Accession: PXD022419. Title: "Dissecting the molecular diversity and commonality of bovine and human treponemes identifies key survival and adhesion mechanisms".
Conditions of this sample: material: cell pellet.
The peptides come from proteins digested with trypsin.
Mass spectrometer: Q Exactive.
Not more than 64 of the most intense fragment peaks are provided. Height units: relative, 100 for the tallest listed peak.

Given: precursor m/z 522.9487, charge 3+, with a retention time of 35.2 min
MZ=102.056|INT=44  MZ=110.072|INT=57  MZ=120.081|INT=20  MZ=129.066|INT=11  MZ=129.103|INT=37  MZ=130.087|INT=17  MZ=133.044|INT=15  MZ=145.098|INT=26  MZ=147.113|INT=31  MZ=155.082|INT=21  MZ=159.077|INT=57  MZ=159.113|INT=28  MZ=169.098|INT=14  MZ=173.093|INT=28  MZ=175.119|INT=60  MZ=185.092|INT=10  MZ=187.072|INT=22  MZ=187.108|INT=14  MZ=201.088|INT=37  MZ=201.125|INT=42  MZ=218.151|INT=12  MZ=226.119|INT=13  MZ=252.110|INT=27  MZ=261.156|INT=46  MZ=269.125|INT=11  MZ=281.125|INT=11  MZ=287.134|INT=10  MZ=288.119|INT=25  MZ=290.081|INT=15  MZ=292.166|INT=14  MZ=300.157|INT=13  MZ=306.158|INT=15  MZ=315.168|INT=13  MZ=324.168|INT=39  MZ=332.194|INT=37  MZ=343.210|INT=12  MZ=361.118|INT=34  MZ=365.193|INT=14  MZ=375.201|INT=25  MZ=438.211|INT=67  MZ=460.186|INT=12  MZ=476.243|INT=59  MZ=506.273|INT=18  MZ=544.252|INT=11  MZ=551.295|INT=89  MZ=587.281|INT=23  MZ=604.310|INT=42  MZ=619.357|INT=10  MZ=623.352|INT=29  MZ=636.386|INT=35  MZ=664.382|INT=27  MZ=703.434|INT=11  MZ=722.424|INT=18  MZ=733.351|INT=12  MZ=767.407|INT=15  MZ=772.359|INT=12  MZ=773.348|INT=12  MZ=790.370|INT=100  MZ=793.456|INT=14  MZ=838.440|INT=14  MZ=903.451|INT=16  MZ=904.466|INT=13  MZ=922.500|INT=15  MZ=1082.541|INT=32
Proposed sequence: SVHNLIIGEQTAER (99%)
Mods: none
Precursor mass error: +5.2 ppm
Backbone bonds with an ion: 11 of 13
Order not fixed by the main ion series: S1-V2, A12-E13
Matched peaks: immonium E 102.056 | immonium H 110.072 | internal-TA-CO 145.098 | internal-TA-H2O 155.082 | internal-GE-CO 159.077 | a2+ 159.113 | b2-H2O+ 169.098 | internal-TA 173.093 | y1+ 175.119 | internal-GE 187.072 | b2+ 187.108 | internal-AE 201.088 | internal-HN 252.110 | y2-NH3+ 287.134 | internal-IGE 300.157 | b3-H2O+ 306.158 | b3+ 324.168 | internal-HNL 365.193 | y3+ 375.201 | b4+ 438.211 | y4+ 476.243 | b5+ 551.295 | y5-NH3+ 587.281 | y5+ 604.310 | a6+ 636.386 | b6+ 664.382 | y6+ 733.351 | y7-H2O+ 772.359 | y7-NH3+ 773.348 | y7+ 790.370 | y8+ 903.451